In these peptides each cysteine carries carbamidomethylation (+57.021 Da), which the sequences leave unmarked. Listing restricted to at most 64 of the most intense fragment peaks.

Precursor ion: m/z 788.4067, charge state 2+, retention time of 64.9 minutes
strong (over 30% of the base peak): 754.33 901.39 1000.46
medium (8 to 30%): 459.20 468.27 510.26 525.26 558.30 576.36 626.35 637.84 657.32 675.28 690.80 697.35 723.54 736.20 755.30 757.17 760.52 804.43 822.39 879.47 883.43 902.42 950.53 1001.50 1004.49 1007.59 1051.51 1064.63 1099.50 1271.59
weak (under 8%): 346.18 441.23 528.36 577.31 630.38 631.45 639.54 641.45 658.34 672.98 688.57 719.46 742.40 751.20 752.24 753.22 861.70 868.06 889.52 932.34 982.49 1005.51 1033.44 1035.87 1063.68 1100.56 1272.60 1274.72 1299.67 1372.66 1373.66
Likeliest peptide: EFSLVVFGATGYTGK
Estimated confidence: 99%
Elemental formula: C74H110N16O22 | Theoretical neutral mass: 1574.7981 Da | Precursor mass error: +0.5 ppm | Neutral mass: 1574.799 Da | Order taken from the database: E1-F2, S3-L4, G14-K15
Peak assignments:
m/z 346.18: b(3)-H2O
m/z 459.20: b(4)-H2O
m/z 468.27: y(4)
m/z 525.26: y(5)
m/z 558.30: b(5)-H2O
m/z 576.36: b(5)
m/z 577.31: b(5) iso1
m/z 626.35: y(6)
m/z 657.32: b(6)-H2O
m/z 675.28: b(6)
m/z 697.35: y(7)
m/z 754.33: y(8)
m/z 755.30: y(8) iso1
m/z 804.43: b(7)-H2O
m/z 822.39: b(7)
m/z 879.47: b(8)
m/z 883.43: y(9)-H2O
m/z 901.39: y(9)
m/z 902.42: y(9) iso1
m/z 950.53: b(9)
m/z 982.49: y(10)-H2O
m/z 1000.46: y(10)
m/z 1001.50: y(10) iso1
m/z 1033.44: b(10)-H2O
m/z 1051.51: b(10)
m/z 1099.50: y(11)
m/z 1100.56: y(11) iso1
m/z 1271.59: b(12)
m/z 1272.60: b(12) iso1
m/z 1299.67: y(13)
m/z 1372.66: b(13)

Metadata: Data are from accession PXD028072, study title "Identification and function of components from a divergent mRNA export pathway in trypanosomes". The sample is from Trypanosoma cruzi Dm28c. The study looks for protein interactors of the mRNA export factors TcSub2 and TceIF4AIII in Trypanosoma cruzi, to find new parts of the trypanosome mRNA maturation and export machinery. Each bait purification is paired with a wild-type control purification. Experimental condition: strain: Dm28c; genotype: wild type. For digestion, trypsin was used. The spectra were recorded on LTQ Orbitrap XL ETD. Fragment masses are of low resolution, good to about 0.5 m/z.